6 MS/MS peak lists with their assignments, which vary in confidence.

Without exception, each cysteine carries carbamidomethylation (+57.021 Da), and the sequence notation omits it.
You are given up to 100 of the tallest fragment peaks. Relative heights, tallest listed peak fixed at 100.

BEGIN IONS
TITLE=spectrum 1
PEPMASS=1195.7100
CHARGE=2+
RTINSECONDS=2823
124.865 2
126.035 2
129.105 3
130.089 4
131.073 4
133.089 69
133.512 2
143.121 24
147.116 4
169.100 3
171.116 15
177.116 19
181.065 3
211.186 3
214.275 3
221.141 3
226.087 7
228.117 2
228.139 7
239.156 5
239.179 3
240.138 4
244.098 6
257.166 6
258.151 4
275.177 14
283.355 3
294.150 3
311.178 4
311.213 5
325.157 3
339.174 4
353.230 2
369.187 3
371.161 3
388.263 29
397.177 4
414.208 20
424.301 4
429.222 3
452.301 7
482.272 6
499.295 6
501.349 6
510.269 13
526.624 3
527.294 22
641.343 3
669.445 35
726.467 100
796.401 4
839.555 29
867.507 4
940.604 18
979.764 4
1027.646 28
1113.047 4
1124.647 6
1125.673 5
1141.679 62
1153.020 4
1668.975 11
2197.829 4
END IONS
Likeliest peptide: LGKGVLKAVENINNTLGPALLQK [low]
Marked peaks:
- y3, 388.26
- y4, 501.35

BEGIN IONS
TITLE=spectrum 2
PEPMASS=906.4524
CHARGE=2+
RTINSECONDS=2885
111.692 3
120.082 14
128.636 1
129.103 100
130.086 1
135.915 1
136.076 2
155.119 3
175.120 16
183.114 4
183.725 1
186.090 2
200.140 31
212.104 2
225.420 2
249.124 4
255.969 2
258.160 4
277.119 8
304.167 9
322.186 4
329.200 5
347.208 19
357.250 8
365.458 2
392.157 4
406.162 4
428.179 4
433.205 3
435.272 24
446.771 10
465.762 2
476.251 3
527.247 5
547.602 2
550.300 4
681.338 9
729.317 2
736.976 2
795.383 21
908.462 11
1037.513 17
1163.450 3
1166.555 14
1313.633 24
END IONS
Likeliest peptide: (+42.01)-TRAKFEELNMDLFR [high]
Modified residues: acetylation on the N-terminus | Precursor error: -7.4 ppm | Matched intensity: 44%
Marked peaks:
- immonium F, 120.08
- y1, 175.12
- y2, 322.19
- int AKF, 347.21
- int FEE, 406.16
- y3, 435.27
- int AKFE, 476.25
- y4, 550.30
- y5, 681.34
- y6, 795.38
- y7, 908.46
- y8, 1037.51
- y9, 1166.56
- y10, 1313.63

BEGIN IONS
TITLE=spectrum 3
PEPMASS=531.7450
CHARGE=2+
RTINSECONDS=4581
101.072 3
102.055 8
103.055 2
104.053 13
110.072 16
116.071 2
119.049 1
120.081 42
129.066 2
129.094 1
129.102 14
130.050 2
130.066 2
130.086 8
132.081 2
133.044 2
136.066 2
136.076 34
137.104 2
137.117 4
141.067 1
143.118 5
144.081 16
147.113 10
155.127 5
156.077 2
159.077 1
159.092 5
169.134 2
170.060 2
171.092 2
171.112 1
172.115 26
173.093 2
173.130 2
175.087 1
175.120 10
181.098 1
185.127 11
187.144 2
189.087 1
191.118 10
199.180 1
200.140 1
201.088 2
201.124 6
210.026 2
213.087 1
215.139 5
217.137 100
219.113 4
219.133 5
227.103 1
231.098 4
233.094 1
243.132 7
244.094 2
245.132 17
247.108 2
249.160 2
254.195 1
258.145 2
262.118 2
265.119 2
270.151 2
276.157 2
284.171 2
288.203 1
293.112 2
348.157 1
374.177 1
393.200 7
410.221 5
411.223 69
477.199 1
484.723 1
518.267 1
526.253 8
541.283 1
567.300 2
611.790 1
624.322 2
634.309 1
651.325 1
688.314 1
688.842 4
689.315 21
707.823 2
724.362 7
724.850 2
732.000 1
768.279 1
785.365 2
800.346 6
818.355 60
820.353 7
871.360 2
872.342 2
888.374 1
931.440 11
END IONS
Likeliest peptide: MLQ(+0.98)YYSEK [very high]
Modified residues: deamidation on Q3 | Precursor error: +1.4 ppm | Matched intensity: 48%
Marked peaks:
- immonium E, 102.06
- immonium M, 104.05
- y1-18, 129.10
- y1-17, 130.09
- immonium Y, 136.08
- y1, 147.11
- int LQ(+0.98)-28, 215.14
- a2, 217.14
- int LQ(+0.98), 243.13
- b2, 245.13
- y2-18, 258.15
- int Q(+0.98)Y-28, 265.12
- y2, 276.16
- int Q(+0.98)Y, 293.11
- b3, 374.18
- y4, 526.25
- y5, 689.32
- y6-18, 800.35
- y6, 818.36
- y7, 931.44

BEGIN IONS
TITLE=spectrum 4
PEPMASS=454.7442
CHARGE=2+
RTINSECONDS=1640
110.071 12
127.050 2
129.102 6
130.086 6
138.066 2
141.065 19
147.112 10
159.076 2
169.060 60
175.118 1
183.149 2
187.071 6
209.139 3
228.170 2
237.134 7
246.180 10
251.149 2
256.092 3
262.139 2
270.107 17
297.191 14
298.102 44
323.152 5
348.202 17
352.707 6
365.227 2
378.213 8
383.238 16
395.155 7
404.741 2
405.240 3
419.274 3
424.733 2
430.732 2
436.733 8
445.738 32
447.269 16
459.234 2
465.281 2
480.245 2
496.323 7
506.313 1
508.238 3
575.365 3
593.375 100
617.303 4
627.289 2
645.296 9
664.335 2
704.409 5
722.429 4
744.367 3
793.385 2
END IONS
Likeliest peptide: (+42.01)-SGEPLHVK [very high]
Modified residues: acetylation on the N-terminus | Precursor error: -2.7 ppm | Matched intensity: 80%
Marked peaks:
- immonium H, 110.07
- y1-18, 129.10
- y1-17, 130.09
- y1, 147.11
- a2, 159.08
- b2-18, 169.06
- b2, 187.07
- int HV-28, 209.14
- y2-18, 228.17
- int HV, 237.13
- y2, 246.18
- int LH, 251.15
- y5^2, 297.19
- b3-18, 298.10
- b6-18^2, 323.15
- int PLH, 348.20
- y6-18^2, 352.71
- y3-18, 365.23
- y3, 383.24
- b4-18, 395.16
- p-18^2, 445.74
- int PLHV, 447.27
- y4, 496.32
- b5-18, 508.24
- y5, 593.38
- b6-18, 645.30
- y6-18, 704.41
- b7-18, 744.37

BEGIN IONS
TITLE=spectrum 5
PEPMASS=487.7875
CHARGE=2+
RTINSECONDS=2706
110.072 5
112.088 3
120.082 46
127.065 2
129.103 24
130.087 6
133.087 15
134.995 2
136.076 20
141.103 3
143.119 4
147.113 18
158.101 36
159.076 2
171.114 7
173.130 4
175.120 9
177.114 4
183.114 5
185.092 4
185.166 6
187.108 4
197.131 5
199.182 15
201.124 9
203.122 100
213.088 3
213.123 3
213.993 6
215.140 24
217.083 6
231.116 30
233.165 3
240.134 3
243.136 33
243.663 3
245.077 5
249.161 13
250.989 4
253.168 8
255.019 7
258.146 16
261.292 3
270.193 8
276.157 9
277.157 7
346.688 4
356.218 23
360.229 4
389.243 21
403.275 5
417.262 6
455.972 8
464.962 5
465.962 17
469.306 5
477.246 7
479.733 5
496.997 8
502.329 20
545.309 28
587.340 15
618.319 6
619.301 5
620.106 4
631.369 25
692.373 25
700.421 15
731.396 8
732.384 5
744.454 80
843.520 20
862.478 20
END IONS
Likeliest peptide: MVIEIIEK [very high]
Modified residues: none | Precursor error: +8.9 ppm | Matched intensity: 42%
Marked peaks:
- y1-18, 129.10
- y1-17, 130.09
- y1, 147.11
- a2, 203.12
- b2, 231.12
- y2-18, 258.15
- y2, 276.16
- int IEI, 356.22
- y3, 389.24
- int IEII, 469.31
- y4, 502.33
- y5, 631.37
- y6, 744.45
- y7, 843.52

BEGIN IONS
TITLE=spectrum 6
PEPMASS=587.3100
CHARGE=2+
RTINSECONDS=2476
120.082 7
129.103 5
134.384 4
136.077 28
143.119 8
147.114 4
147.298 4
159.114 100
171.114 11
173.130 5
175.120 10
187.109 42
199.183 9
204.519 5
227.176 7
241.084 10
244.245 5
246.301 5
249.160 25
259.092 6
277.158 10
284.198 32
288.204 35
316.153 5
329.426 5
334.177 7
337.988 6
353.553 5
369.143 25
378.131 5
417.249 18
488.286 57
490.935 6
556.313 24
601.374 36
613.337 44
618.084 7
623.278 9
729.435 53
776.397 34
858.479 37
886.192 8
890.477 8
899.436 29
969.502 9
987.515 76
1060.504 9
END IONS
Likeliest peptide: SVEEQLAQ(+0.98)LR [high]
Modified residues: deamidation on Q8 | Precursor error: +1.5 ppm | Matched intensity: 55%
Marked peaks:
- a2, 159.11
- y1, 175.12
- b2, 187.11
- int EE-18, 241.08
- int EE, 259.09
- y2, 288.20
- b3, 316.15
- y3, 417.25
- y4, 488.29
- y5, 601.37
- y6, 729.44
- y7, 858.48
- y8-18, 969.50
- y8, 987.52

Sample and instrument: The sample under study is from Homo sapiens. Fragmentation was carried out by HCD.